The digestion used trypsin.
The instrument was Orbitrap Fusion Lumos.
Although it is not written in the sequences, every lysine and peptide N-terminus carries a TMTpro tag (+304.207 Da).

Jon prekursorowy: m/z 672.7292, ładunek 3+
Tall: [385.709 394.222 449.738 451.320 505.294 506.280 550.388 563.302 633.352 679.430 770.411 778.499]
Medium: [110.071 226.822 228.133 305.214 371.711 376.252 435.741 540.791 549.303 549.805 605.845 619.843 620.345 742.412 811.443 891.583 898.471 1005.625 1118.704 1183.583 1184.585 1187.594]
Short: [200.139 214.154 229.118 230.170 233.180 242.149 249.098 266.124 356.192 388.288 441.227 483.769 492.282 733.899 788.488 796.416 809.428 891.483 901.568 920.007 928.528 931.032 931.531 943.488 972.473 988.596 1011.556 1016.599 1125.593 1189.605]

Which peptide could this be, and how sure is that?
AEQHQLNIVEVK - very strong, 99%

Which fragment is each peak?
b5^2 at 449.738, b7^2 at 563.302, b3 at 633.352, y4 at 778.499, y1 at 451.320, b4^2 at 385.709, y3 at 679.430, b6^2 at 506.280, y2 at 550.388, b4 at 770.411, b2 at 505.294, H immonium at 110.071, b8^2 M+1 at 620.345, b8^2 at 619.843, y6 at 1005.625, y5 at 891.583, a4 at 742.412, b1 at 376.252, b5 at 898.471, y7 at 1118.704, whole tag at 305.214, int LN at 228.133, int QH at 266.124, b5-17^2 at 441.227, int QLN at 356.192, b10^2 at 733.899, int LN-28 at 200.139, b7 at 1125.593, int QL at 242.149, b6 at 1011.556, y6-17 at 988.596, int QL-28 at 214.154, int VE at 229.118

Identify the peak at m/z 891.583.
Assignment for m/z 891.583: y5, i.e. the last 5 residues (IVEVK), charge 1+.

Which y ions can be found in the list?
y1, y2, y3, y4, y5, y6 and y7.

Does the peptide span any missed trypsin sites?
It has none.